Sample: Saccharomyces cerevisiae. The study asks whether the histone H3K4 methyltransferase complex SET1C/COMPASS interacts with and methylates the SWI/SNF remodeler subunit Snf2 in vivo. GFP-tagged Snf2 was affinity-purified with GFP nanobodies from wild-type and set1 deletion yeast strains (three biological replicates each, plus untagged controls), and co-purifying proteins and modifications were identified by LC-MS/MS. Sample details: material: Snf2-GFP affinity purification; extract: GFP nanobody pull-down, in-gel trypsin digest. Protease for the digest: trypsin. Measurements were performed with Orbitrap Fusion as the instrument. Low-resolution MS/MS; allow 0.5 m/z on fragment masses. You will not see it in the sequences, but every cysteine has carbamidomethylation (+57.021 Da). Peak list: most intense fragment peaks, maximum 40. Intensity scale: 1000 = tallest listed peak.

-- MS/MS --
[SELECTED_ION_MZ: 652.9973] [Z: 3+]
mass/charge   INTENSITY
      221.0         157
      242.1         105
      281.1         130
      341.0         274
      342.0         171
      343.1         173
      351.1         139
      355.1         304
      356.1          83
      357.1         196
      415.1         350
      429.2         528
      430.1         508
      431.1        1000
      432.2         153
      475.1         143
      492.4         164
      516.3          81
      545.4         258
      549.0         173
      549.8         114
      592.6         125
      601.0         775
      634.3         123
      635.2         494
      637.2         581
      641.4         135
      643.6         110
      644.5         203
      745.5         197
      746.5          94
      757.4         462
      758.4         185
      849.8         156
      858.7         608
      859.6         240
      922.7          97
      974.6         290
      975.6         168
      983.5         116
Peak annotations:
545.4: y5
644.5: y6
745.5: y7
974.6: y9
601.0: y11++
858.7: y15++
922.7: y16++
242.1: b2
757.4: b6
983.5: b8
492.4: b8++
746.5: y7 M+1
758.4: b6 M+1
975.6: y9 M+1
ID: IQKEEEPEN[Deamidated]NTVIEGVK
Confidence: 0.90
Other contenders: IQKEEEPENN[Deamidated]TVIEGVK (confidence 0.10)
Modified residues: deamidation on N9; Monoisotopic mass: 1955.9688 Da; Precursor mass error: +0.7 ppm; Share of listed intensity explained: 36%; Cleavages seen: 7 of 16; Source protein: SWI/SNF complex subunit SWI3 (SWI3, P32591); Location: 166-182; Observed mass: 1955.970 Da